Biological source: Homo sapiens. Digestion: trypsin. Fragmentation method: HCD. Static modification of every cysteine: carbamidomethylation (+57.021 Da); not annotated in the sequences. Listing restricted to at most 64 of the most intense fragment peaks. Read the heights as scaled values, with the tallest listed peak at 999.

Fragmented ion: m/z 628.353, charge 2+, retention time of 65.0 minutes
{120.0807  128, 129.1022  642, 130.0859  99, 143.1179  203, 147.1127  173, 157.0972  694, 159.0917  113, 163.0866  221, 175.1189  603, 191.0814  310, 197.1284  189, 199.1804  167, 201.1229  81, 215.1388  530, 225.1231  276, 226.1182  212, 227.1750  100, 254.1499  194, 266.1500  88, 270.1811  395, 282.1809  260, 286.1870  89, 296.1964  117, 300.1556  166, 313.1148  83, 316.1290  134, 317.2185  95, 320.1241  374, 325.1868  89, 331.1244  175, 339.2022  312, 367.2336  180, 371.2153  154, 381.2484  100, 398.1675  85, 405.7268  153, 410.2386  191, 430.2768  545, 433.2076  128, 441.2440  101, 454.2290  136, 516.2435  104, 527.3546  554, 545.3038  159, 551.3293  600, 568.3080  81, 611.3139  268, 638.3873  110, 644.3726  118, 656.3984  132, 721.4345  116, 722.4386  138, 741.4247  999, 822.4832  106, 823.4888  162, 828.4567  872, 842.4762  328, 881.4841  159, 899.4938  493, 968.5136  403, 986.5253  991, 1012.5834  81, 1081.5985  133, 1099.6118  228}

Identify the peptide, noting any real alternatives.
[+43.0058]-LLSASPVDAAIR (0.99)

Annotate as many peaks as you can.
175.1189 is y1; 430.2768 is y4; 545.3038 is y5; 644.3726 is y6; 741.4247 is y7; 371.2153 is y7²⁺; 828.4567 is y8; 899.4938 is y9; 986.5253 is y10; 1099.6118 is y11; 157.0972 is b1; 270.1811 is b2; 405.7268 is y8-H2O²⁺; 881.4841 is y9-H2O; 441.2440 is y9-H2O²⁺; 339.2022 is b3-H2O; 410.2386 is b4-H2O; 129.1022 is a1; 197.1284 is int PV; 201.1229 is int LS; 454.2290 is int PVDAA

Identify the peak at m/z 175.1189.
At m/z 175.1189 the ion is y1, which denotes the last residue (R), charge 1+.